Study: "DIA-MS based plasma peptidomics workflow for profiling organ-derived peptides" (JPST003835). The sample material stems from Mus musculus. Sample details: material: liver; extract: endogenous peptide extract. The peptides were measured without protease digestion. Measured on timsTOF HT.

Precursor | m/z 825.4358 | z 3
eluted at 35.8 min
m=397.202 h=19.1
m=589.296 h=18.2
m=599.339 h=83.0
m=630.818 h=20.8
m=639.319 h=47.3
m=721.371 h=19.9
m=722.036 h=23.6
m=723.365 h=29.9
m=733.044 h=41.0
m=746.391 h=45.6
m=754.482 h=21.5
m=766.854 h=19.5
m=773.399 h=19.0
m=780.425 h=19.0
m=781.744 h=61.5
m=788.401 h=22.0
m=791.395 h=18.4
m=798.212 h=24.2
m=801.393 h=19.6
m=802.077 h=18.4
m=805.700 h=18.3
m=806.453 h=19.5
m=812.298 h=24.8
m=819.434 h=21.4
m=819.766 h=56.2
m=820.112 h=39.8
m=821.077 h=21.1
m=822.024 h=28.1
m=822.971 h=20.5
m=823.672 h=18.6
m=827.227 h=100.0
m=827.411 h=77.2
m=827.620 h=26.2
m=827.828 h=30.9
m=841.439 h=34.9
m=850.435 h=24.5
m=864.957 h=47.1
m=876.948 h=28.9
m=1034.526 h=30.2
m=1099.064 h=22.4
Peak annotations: 599.339 (y11(2+)); 639.319 (b12(2+)); 723.365 (b14(2+)); 746.391 (b7); 819.434 (p-18(3+)); 819.766 (p-17(3+)); 841.439 (b16(2+)); 864.957 (y16(2+)); 876.948 (b17(2+)); 1034.526 (b20(2+))
Peptide matches:
* VTLASHHPADFTPAVHASLDKFL - 0.45
* VTLASHHPADFTPAVHASLDKFI - 0.45